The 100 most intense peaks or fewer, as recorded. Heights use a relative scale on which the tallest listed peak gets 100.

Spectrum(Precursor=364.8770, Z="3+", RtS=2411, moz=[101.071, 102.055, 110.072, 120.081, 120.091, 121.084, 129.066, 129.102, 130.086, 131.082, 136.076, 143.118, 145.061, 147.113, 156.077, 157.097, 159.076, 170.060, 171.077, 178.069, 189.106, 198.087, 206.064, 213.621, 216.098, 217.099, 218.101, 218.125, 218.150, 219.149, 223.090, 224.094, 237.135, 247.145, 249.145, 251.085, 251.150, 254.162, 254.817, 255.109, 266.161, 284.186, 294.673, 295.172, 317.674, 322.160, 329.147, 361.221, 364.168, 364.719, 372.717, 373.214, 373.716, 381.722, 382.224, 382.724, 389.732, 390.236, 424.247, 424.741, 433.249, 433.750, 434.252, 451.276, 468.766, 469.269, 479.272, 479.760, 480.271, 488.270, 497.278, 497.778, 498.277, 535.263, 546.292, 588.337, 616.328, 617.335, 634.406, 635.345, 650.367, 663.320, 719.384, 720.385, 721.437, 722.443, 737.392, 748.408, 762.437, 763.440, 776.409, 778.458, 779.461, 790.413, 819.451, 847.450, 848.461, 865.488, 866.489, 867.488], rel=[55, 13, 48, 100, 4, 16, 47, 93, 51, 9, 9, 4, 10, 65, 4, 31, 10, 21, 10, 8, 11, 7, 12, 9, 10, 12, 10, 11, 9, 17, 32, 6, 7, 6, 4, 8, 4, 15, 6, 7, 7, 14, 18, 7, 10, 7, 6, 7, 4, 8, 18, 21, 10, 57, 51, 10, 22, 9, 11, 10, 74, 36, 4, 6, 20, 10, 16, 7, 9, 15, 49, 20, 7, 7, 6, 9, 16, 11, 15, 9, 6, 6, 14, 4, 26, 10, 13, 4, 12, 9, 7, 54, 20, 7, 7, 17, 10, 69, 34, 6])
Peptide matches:
1. VGASGSFRLAK - almost certain
Formula: C48H81N15O14 | Calculated monoisotopic mass: 1091.6087 Da | Error: +0.4 ppm | Matched intensity: 57% | Precursor neutral mass: 1091.609 Da
Ions assigned: 147.113 y1, 218.150 y2, 634.406 y5, 721.437 y6, 361.221 y6(2+), 778.458 y7, 389.732 y7(2+), 865.488 y8, 433.249 y8(2+), 468.766 y9(2+), 497.278 y10(2+), 157.097 b2, 130.086 y1-NH3, 424.247 y8-H2O(2+), 488.270 y10-H2O(2+), 129.102 a2, 101.071 internal GA-CO, 129.066 internal GA, 131.082 internal AS-CO, 145.061 internal SG, 159.076 internal AS, 198.087 internal GAS-H2O, 216.098 internal GAS, 120.081 imm(F), 121.084 imm(F)+i, 390.236 y7(2+)+i, 433.750 y8(2+)+i, 434.252 y8(2+)+2i, 469.269 y9(2+)+i, 497.778 y10(2+)+i, 498.277 y10(2+)+2i, 722.443 y6+i, 779.461 y7+i, 866.489 y8+i, 867.488 y8+2i

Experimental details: Taxon: Mus musculus. Digestion of the proteins employed trypsin. Acquired on Q Exactive HF with HCD.